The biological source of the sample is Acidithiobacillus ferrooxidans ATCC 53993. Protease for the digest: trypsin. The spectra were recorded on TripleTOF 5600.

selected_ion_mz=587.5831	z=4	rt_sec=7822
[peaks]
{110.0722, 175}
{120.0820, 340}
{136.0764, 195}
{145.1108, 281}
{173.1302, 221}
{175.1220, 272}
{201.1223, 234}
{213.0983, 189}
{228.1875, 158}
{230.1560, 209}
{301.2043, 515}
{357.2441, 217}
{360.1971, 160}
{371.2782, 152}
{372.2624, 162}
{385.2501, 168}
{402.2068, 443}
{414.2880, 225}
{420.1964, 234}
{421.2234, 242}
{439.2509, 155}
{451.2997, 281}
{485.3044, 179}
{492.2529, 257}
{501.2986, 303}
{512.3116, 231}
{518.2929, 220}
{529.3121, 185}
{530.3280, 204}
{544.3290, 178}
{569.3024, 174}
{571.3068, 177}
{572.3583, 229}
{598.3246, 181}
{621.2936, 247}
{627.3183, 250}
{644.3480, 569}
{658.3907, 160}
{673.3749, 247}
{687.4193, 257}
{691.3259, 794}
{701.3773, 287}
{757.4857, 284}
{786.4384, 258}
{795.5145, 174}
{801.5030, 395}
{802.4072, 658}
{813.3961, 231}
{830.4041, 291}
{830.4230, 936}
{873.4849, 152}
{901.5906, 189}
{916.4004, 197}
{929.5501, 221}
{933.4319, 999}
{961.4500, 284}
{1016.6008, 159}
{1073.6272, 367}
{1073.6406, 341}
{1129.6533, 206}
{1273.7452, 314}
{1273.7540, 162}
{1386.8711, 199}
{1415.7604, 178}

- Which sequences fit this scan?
  (itraq4)-RVEDGEMLSLGDVK(itraq4)ELLR
Confidence in the match: 0.99
Next best: nothing close

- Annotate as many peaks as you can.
  175.1220 (y1) | 301.2043 (y6^3+) | 451.2997 (y6^2+) | 512.3116 (y4-H2O) | 529.3121 (b3) | 530.3280 (y4) | 627.3183 (b4-NH3) | 644.3480 (b4) | 673.3749 (a5) | 701.3773 (b5) | 813.3961 (b6-NH3) | 830.4041 (b6) | 901.5906 (y6) | 961.4500 (b7) | 1073.6406 (y8) | 1273.7540 (y10)

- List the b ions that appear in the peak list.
  b3, b4, b5, b6 and b7.

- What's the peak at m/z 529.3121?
  m/z 529.3121 represents b3, namely the first 3 residues (RVE), charge 1+.

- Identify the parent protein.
  Septum site-determining protein MinD (minD, A0A2W1KLZ7), residues 186 to 203.

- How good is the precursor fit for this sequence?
  The theoretical value, m/z 587.5778, yields a relative error of +9.0 ppm.